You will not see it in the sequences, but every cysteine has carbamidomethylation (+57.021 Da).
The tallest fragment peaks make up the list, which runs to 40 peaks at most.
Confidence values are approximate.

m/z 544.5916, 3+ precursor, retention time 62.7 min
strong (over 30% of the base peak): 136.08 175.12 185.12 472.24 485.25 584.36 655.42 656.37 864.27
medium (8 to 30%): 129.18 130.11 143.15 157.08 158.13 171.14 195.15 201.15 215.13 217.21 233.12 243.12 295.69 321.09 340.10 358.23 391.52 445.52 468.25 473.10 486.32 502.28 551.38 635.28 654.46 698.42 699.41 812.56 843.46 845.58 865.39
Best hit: HGYNYNDIAVFYR
Reliability: 99%
Not ruled out: none found
Modified residues: none
Monoisotopic mass: 1630.7528 Da
Matched intensity: 60%
Backbone bonds with an ion: 9 of 12
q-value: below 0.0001
Protein: ATP-dependent DNA helicase (pcrA, A0R3N3)
Position in protein: 368-380
Measured neutral mass: 1630.753 Da
What each peak is: 175.12 [y1]; 485.25 [y3]; 243.12 [y3^2]; 584.36 [y4]; 655.42 [y5]; 195.15 [b2]; 358.23 [b3]; 472.24 [b4]; 635.28 [b5]; 864.27 [b7]; 468.25 [y3-NH3]; 340.10 [b3-H2O]; 136.08 [imm(Y)]; 473.10 [b4 13C]; 486.32 [y3 13C]; 656.37 [y5 13C]; 865.39 [b7 13C]

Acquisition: Taxon: Mycolicibacterium smegmatis. The sample: material: whole cells; medium: Middlebrook 7H9; time: mid-exponential phase (OD600 0.8); genotype: wild type. The proteins had been digested by trypsin. Spectrometer: Orbitrap Fusion. Fragments were measured at unit resolution, so match them within 0.5 m/z.